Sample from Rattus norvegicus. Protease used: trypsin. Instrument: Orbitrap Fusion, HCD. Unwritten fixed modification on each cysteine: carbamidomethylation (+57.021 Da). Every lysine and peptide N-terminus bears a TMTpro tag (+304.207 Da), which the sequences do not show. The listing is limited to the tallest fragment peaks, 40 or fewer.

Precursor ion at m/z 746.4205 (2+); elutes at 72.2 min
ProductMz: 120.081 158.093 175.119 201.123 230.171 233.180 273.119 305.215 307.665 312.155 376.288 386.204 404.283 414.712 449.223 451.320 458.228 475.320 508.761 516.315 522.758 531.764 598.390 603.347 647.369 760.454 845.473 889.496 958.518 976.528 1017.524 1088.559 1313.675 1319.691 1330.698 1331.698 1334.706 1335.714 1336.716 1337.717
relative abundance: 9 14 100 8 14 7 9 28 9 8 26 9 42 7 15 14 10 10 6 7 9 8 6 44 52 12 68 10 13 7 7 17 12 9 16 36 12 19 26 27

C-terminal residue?
The residue is arginine (R).

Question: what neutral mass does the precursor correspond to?
Evaluating 2 × (m/z − 1.00728) gives 1490.826 Da.

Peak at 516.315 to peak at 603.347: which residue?
The match is serine (S): gap 87.032, residue mass 87.032.

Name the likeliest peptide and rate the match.
VAGDIESLLDR
Probability correct: 0.99
Next best: none

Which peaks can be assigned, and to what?
m/z 175.119: y1
m/z 845.473: y7
m/z 647.369: b4
m/z 603.347: y5
m/z 404.283: b1
m/z 305.215: intact tag
m/z 376.288: a1
m/z 1088.559: y10
m/z 158.093: y1-NH3
m/z 958.518: b7-H2O
m/z 760.454: b5
m/z 475.320: b2
m/z 889.496: b6
m/z 386.204: y3-NH3
m/z 273.119: y2-NH3
m/z 201.123: int SL
m/z 516.315: y4
m/z 1017.524: y9
m/z 976.528: b7

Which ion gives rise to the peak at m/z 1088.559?
The identity of the m/z 1088.559 peak is y10: the last 10 residues (AGDIESLLDR), charge 1+.

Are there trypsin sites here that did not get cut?
Count: 0.